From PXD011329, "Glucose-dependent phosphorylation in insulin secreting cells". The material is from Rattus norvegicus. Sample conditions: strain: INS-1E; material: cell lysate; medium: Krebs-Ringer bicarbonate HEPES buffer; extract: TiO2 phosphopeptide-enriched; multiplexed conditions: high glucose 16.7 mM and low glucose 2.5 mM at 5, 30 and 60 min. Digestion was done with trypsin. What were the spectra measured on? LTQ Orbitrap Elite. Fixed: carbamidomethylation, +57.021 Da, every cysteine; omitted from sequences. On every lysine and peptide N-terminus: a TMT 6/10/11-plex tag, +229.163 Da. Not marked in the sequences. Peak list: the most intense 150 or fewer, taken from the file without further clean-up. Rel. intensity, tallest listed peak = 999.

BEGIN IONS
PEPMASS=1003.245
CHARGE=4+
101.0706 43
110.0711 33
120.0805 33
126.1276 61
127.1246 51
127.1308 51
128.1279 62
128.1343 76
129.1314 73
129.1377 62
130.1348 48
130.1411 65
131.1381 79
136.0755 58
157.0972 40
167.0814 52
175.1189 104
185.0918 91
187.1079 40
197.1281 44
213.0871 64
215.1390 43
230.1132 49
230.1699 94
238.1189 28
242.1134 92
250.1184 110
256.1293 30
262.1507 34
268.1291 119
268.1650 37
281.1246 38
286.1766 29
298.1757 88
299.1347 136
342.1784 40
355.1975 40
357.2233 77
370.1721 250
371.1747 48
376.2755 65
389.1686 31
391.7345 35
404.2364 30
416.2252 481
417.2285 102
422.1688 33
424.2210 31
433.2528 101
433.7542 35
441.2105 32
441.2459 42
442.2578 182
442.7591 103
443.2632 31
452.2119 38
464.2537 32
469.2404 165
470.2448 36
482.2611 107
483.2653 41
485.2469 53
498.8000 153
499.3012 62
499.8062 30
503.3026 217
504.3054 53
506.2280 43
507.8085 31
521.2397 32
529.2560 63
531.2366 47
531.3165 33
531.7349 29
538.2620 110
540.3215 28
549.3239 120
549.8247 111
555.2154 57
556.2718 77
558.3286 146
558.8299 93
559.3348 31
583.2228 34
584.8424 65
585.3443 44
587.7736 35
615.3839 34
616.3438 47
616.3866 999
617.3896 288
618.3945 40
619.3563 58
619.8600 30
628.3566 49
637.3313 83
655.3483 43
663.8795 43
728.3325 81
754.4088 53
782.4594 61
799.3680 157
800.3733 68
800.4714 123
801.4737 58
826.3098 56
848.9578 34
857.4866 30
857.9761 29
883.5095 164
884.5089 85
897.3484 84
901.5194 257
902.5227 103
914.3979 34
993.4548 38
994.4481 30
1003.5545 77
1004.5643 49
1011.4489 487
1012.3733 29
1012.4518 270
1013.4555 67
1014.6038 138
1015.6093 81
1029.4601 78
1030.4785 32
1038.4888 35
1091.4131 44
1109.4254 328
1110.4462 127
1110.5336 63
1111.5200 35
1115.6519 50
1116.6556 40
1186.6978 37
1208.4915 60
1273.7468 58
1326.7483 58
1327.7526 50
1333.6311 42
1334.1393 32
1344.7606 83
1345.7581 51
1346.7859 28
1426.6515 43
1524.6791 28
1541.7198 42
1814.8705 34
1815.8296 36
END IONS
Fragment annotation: 101.0706 Q immonium; 126.1276 tag reporter; 127.1246 tag reporter; 127.1308 tag reporter; 128.1279 tag reporter; 128.1343 tag reporter; 129.1314 tag reporter; 129.1377 tag reporter; 130.1348 tag reporter; 130.1411 tag reporter; 131.1381 tag reporter; 157.0972 internal PS-CO; 167.0814 internal PS-H2O; 175.1189 y1; 185.0918 internal PS; 187.1079 internal SV; 197.1281 internal VP; 213.0871 internal PD; 215.1390 internal TL; 230.1132 internal TQ; 230.1699 intact tag; 238.1189 internal SAP-H2O; 242.1134 internal PGS; 256.1293 internal SAP; 262.1507 y2; 268.1650 internal LTA-H2O; 281.1246 internal PSN-H2O; 286.1766 internal LTA; 298.1757 internal LPS; 299.1347 internal PSN; 370.1721 internal APSN; 371.1747 internal APSN 13C; 389.1686 internal SSVD; 404.2364 b2; 416.2252 y4; 417.2285 y4 13C; 469.2404 internal PSNAV; 470.2448 internal PSNAV 13C; 485.2469 y5-H3PO4; 503.3026 b3; 504.3054 b3 13C; 506.2280 y11-H3PO4++; 555.2154 y11++; 556.2718 internal PSNAVS; 583.2228 y5; 616.3866 b4; 617.3896 b4 13C; 618.3945 b4 13C2; 728.3325 y8-H3PO4; 782.4594 b6-H2O; 799.3680 y9-H3PO4; 800.3733 y9-H3PO4 13C; 800.4714 b6; 801.4737 b6 13C; 826.3098 y8; 883.5095 b7-H2O; 884.5089 b7-H2O 13C; 897.3484 y9; 901.5194 b7; 902.5227 b7 13C; 914.3979 y10-H3PO4; 1011.4489 y11-H3PO4; 1012.3733 y10; 1012.4518 y11-H3PO4 13C; 1013.4555 y11-H3PO4 13C2; 1014.6038 b8; 1015.6093 b8 13C; 1091.4131 y11-H2O; 1109.4254 y11; 1115.6519 b9; 1116.6556 b9 13C; 1186.6978 b10; 1208.4915 y12; 1326.7483 b12-H2O; 1327.7526 b12-H2O 13C; 1344.7606 b12; 1345.7581 b12 13C; 1426.6515 y15-H3PO4
Best match: SSVLPSTLTASAPSNAVSVVSSVDSTQVPDAGGES[Phospho]PGSR 90%
Modifications: phosphorylation on S35 | Chemical formula: C161[13C]4H275N45[15N]O67P | Monoisotopic mass: 4008.9368 Da | Backbone bonds with an ion: 18 of 38 | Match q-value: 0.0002 | Protein match: Lipopolysaccharide-responsive and beige-like anchor protein (Lrba, A0A0G2JYR4) | Organism: Rattus norvegicus | Precursor neutral mass: 4008.951 Da